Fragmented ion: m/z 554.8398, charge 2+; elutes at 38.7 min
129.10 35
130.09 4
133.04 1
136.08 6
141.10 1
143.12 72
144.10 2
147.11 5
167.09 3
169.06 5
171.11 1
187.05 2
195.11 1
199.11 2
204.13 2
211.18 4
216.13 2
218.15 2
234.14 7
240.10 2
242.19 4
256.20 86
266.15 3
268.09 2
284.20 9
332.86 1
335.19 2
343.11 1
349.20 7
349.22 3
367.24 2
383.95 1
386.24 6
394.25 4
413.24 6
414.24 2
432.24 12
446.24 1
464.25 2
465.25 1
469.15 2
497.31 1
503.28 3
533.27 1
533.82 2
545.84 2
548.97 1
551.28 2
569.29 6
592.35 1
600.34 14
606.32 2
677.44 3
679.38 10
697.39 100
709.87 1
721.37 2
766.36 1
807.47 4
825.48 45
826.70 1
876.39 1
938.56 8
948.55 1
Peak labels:
- 147.11: y_1
- 234.14: y_2
- 335.19: y_3
- 432.24: y_4
- 503.28: y_5
- 600.34: y_6
- 697.39: y_7
- 349.20: y_7(2+)
- 825.48: y_8
- 413.24: y_8(2+)
- 938.56: y_9
- 171.11: b_1
- 284.20: b_2
- 677.44: b_6
- 129.10: y_1-H2O
- 130.09: y_1-NH3
- 216.13: y_2-H2O
- 414.24: y_4-H2O
- 679.38: y_7-H2O
- 807.47: y_8-H2O
- 143.12: a_1
- 256.20: a_2
- 545.84: precursor-H2O(2+)
- 195.11: internal-PP
- 199.11: internal-PT
- 242.19: internal-IK
- 266.15: internal-PPA
- 394.25: internal-KPPA
- 464.25: internal-PPAPT
- 551.28: internal-PPAPTS
Match: [Carbamidomethyl]-LIKPPAPTSK
Conf.: 85%
Modified residues: carbamidomethylation on the N-terminus
Cleavages seen: 9 of 9
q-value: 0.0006
Observed mass: 1107.665 Da
Residues the ladder does not order: none

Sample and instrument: The proteins underwent trypsin digestion. Instrument: Orbitrap Exploris 480; fragmentation: HCD.